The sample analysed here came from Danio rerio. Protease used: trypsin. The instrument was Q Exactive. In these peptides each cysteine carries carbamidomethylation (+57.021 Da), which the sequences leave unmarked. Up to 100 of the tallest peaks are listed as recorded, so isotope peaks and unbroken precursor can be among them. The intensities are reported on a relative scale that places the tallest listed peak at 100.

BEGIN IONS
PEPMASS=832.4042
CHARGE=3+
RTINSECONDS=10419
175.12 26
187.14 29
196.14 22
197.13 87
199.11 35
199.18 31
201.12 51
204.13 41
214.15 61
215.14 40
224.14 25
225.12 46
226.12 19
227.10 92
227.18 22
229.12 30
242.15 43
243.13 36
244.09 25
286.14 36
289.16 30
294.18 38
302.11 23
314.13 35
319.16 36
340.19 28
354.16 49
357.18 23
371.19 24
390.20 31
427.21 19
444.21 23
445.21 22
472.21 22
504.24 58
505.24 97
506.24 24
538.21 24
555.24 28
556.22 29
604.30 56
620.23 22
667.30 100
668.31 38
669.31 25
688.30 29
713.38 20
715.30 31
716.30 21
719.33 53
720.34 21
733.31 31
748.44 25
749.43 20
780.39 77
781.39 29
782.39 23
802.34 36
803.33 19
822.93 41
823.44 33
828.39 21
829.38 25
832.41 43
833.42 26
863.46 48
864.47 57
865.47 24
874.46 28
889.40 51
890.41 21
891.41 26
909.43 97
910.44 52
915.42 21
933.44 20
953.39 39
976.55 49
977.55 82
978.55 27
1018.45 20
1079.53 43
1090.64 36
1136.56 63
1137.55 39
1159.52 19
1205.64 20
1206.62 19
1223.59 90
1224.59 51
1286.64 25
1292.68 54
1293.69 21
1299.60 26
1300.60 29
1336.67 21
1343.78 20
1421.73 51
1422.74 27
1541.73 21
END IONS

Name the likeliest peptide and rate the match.
IDQDNFLSPEISGGIELYNADGK (0.99)

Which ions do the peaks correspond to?
m/z 204.13: y2 +GK
m/z 319.16: y3 +D
m/z 390.20: y4 +A
m/z 504.24: y5 +N
m/z 667.30: y6 +Y
m/z 780.39: y7 +L
m/z 909.43: y8 +E
m/z 1079.53: y10 +GI
m/z 1136.56: y11 +G
m/z 1223.59: y12 +S
m/z 1336.67: y13 +I
m/z 229.12: b2 +ID
m/z 357.18: b3 +Q
m/z 733.31: b6 +DNF
m/z 1159.52: b10
m/z 891.41: y8-H2O
m/z 715.30: b6-H2O
m/z 828.39: b7-H2O
m/z 829.38: b7-NH3
m/z 915.42: b8-H2O
m/z 201.12: a2
m/z 832.41: parent^3
m/z 244.09: internal ADG
m/z 314.13: internal SPE
m/z 340.19: internal PEI
m/z 668.31: y6 M+1
m/z 669.31: y6 M+2
m/z 781.39: y7 M+1
m/z 782.39: y7 M+2
m/z 910.44: y8 M+1
m/z 1224.59: y12 M+1

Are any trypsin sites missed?
No missed sites.

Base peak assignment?
At m/z 667.30: y6, corresponding to the last 6 residues (YNADGK), charge 1+.